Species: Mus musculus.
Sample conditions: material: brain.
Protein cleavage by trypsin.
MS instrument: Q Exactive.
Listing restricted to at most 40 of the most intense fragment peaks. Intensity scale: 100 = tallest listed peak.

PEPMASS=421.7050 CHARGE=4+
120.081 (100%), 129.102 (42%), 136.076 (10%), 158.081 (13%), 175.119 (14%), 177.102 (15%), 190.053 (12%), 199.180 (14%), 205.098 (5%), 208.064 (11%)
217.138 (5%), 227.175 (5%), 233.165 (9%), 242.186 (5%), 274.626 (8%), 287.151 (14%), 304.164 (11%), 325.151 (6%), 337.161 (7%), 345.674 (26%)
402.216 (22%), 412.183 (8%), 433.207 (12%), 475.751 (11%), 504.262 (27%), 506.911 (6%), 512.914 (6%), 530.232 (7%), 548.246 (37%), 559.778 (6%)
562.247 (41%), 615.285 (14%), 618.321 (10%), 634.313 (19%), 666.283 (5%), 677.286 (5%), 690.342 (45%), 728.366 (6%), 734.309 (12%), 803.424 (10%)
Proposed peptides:
* FREDEGFIKEEER, probability 90%
PTMs: none
Formula: C73H110N20O26
Monoisotopic mass: 1682.7900 Da
Precursor error: +0.5 ppm
Backbone bonds with an ion: 10 of 12
Neutral mass: 1682.791 Da
Assignments:
175.119,y1 +R
304.164,y2 +E
433.207,y3 +E
562.247,y4 +E
690.342,y5 +K
345.674,y5^2
803.424,y6 +I
402.216,y6^2
475.751,y7^2 +F
504.262,y8^2 +G
512.914,y12^3
548.246,b4
274.626,b4^2
677.286,b5 +E
734.309,b6 +G
337.161,y5-NH3^2
559.778,y9-H2O^2
287.151,b2-NH3
530.232,b4-H2O
177.102,int GF-CO
205.098,int GF
242.186,int IK
120.081,F immonium